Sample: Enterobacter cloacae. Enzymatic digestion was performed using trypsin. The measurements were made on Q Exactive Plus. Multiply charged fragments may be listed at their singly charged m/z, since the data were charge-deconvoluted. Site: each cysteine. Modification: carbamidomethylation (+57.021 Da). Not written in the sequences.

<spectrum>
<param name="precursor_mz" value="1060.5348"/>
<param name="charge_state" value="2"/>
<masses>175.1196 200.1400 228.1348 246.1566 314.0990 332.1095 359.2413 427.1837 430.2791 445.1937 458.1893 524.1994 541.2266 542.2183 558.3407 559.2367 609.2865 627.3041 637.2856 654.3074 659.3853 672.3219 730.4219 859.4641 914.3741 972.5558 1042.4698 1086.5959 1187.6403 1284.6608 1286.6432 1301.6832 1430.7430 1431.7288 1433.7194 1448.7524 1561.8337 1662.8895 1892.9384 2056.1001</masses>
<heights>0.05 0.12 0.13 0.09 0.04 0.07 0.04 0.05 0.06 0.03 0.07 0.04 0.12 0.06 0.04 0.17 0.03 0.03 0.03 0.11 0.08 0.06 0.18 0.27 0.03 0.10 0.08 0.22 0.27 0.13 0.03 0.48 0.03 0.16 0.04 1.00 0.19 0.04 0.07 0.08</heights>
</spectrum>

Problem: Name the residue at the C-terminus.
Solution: Arginine, R.

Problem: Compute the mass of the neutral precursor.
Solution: Using (m/z − 1.00728) × 2, the mass is 2119.055 Da.

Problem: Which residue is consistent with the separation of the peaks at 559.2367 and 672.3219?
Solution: The peaks are 113.0852 apart, matching leucine or isoleucine (L/I) with residue mass 113.0841.

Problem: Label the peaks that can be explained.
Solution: 175.1196: y1 +R, 246.1566: y2 +A, 359.2413: y3 +I, 430.2791: y4 +A, 558.3407: y5 +Q, 659.3853: y6 +T, 730.4219: y7 +A, 859.4641: y8 +E, 972.5558: y9 +I, 1086.5959: y10 +N, 1187.6403: y11 +T, 1301.6832: y12 +N, 1448.7524: y13 +F, 1561.8337: y14 +I, 1662.8895: y15 +T, 1892.9384: y17 +DD, 228.1348: b2 +NL, 458.1893: b4 +DD, 559.2367: b5 +T, 672.3219: b6 +I, 1284.6608: y12-NH3, 1430.7430: y13-H2O, 1431.7288: y13-NH3, 541.2266: b5-H2O, 654.3074: b6-H2O, 200.1400: a2, 314.0990: int. DDT-H2O, 332.1095: int. DDT, 445.1937: int. LDDT

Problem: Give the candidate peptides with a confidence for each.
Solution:
* NLDDTIFNTNIEATQAIAR (prob. 99%)

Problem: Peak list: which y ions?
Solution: y1, y2, y3, y4, y5, y6, y7, y8, y9, y10, y11, y12, y13, y14, y15 and y17.

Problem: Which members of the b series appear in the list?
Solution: b2, b4, b5 and b6.